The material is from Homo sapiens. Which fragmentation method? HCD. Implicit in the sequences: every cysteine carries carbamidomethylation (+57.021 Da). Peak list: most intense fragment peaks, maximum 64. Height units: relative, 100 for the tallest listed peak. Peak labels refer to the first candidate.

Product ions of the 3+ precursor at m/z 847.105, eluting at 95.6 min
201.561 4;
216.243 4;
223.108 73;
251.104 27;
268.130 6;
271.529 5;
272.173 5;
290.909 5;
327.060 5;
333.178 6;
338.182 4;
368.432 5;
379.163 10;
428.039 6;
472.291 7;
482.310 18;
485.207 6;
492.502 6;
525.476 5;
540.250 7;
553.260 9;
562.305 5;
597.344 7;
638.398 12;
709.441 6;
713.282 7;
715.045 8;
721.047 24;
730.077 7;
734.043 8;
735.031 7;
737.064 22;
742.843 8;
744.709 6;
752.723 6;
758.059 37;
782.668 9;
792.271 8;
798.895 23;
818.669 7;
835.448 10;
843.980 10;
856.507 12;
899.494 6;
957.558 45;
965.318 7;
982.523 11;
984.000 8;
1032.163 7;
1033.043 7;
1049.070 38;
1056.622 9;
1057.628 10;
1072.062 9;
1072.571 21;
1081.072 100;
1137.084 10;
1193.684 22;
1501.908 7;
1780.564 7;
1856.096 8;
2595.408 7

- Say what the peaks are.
  272.17 y_2 | 482.31 y_4 | 638.40 y_6 | 709.44 y_7 | 856.51 y_8 | 957.56 y_9 | 1056.62 y_10 | 1193.68 y_11 | 597.34 y_11++ | 843.98 y_16++ | 1081.07 y_20++ | 721.05 y_20+++ | 251.10 b_2 | 379.16 b_3 | 899.49 y_17-H2O++ | 1049.07 y_20-CH4SO++ | 1072.06 y_20-H2O++ | 223.11 a_2 | 338.18 int. VHT | 1057.63 y_10 13C | 1072.57 y_20-H2O++ 13C

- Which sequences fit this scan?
  SYQPTM(ox)EGVHTVHVTFAGVPIPR
ID confidence: 99%